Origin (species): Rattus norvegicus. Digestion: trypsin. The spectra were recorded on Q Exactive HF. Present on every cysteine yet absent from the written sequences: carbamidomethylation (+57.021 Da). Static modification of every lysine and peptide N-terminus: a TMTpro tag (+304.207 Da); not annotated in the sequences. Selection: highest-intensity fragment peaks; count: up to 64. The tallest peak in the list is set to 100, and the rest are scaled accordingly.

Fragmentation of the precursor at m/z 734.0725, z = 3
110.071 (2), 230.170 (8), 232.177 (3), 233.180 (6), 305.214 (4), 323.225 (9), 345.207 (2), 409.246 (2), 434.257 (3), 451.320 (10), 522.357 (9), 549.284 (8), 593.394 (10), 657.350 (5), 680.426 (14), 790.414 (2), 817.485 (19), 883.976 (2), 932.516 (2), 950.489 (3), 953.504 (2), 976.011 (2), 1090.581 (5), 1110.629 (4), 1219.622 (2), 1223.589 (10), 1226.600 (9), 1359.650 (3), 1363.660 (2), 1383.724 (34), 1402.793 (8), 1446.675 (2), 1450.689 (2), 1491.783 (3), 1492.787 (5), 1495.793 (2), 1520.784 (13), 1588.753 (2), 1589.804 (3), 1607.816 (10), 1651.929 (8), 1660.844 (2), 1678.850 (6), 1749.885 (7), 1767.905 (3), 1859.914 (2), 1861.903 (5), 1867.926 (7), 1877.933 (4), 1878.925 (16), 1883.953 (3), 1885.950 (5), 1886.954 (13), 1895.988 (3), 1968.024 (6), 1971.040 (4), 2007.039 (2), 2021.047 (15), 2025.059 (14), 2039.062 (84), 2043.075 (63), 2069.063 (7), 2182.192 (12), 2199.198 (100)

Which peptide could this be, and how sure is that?
EDKEGTDHSAAK (0.99)

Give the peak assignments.
110.071 immonium H, 305.214 cleaved tag, 409.246 y5++, 434.257 b1, 451.320 y1, 522.357 y2, 549.284 b2, 593.394 y3, 680.426 y4, 817.485 y5, 883.976 y11++, 932.516 y6, 1090.581 y8, 1110.629 b4, 1219.622 y9, 1383.724 b7, 1492.787 a8, 1520.784 b8, 1589.804 b9-H2O, 1607.816 b9, 1651.929 y10, 1660.844 b10-H2O, 1678.850 b10, 1749.885 b11

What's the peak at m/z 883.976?
mz=883.976; ion=y11++; description=the last 11 residues (DKEGTDHSAAK), charge 2+

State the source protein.
Metabotropic glycine receptor (Gpr158, D4A6L0), residues 772 to 783.

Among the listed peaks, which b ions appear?
b1, b2, b4, b7, b8, b9, b10 and b11.